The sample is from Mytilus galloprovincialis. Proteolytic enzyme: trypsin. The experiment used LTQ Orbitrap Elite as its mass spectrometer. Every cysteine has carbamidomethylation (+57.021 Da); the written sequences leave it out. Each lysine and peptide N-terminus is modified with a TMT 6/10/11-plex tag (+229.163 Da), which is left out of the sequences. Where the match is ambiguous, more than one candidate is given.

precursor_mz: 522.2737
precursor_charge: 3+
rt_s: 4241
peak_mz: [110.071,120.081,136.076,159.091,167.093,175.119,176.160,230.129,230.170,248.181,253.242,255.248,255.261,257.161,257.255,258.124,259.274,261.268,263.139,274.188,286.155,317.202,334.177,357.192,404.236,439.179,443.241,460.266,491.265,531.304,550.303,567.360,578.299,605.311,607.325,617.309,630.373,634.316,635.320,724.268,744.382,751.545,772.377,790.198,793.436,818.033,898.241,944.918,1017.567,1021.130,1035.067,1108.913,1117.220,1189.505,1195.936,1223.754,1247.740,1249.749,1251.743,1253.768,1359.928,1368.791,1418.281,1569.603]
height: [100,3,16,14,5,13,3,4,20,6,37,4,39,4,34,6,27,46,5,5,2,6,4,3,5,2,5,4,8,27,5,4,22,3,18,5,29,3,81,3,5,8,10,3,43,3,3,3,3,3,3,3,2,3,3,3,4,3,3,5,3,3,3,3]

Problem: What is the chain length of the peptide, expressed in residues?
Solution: 12 amino acid residues.

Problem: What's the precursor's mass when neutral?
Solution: The neutral mass is 1563.799 Da, from (m/z − 1.00728) × 3.

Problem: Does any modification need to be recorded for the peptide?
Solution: No, there is none to report.

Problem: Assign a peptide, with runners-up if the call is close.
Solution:
#1 SSSSGHYVAWVR [99%]

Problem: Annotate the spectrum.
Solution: y1 175.12, y2 274.19, y3 460.27, y4 531.30, y5 630.37, y6 793.44, b1 317.20, b2 404.24, b3 491.27, b4 578.30, b5 635.32, b6 772.38, y2-NH3 257.16, y3-NH3 443.24, b5-H2O 617.31, a4 550.30, a5 607.33, a6 744.38, internal AW-CO 230.13, internal AW 258.12, internal YV 263.14, internal WV 286.16, internal YVA 334.18, internal VAW 357.19, H immonium 110.07, Y immonium 136.08, W immonium 159.09, cleaved tag 230.17

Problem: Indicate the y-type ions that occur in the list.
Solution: y1, y2, y3, y4, y5 and y6.

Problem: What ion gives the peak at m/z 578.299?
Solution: m/z 578.299 is b4: the first 4 residues (SSSS), charge 1+.